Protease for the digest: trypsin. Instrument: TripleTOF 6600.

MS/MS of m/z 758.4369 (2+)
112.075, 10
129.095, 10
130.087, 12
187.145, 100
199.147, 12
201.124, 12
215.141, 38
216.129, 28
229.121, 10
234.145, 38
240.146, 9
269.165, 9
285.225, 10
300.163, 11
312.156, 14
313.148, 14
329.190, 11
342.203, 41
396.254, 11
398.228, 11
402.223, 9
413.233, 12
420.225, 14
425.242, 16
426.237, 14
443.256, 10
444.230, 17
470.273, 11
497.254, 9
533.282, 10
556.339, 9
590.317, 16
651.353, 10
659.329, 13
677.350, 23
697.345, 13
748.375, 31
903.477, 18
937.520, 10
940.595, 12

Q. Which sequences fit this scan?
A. TIIDLLVASGLADSK
Estimated confidence: 0.99

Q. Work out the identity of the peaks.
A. 130.087 y_1-NH3; 187.145 a_2; 201.124 internal ID-CO; 215.141 b_2; 229.121 internal ID; 234.145 y_2; 342.203 internal IID; 425.242 b_4-H2O; 443.256 b_4; 533.282 y_5; 556.339 b_5; 590.317 y_6; 659.329 y_7-H2O; 677.350 y_7; 748.375 y_8

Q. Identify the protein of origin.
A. Tyrosine--tRNA ligase (tyrS, Q8NQM8), residues 353 to 367.